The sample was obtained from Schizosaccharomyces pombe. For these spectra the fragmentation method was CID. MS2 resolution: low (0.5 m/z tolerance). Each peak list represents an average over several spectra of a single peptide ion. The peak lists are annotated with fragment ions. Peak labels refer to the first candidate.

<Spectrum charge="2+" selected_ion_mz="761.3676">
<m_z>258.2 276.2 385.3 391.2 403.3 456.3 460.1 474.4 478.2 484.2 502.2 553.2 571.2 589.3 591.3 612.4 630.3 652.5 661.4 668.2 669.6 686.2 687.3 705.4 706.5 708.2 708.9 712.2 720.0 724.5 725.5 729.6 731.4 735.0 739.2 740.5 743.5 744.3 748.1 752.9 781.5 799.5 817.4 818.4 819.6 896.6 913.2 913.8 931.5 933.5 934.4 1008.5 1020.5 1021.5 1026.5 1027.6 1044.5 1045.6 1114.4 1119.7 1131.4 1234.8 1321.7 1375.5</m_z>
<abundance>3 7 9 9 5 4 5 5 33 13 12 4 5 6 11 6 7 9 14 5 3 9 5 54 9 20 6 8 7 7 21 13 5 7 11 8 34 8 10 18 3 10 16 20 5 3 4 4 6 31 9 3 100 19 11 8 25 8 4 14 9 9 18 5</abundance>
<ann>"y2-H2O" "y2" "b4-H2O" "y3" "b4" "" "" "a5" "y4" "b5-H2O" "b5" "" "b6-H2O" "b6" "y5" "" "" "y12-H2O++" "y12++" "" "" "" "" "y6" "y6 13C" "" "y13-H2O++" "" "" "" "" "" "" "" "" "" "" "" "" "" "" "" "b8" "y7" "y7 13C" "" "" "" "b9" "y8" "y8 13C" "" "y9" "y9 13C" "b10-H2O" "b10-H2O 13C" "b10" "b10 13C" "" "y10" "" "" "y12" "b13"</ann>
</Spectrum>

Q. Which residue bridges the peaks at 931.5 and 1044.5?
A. Gap 113.0: leucine or isoleucine (L/I), residue mass 113.1.

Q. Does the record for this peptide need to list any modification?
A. Nope.

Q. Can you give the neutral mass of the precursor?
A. (m/z − 1.00728) × 2 = 1520.721 Da.

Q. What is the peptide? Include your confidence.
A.
1. SLSDVSDINISDEK, 0.99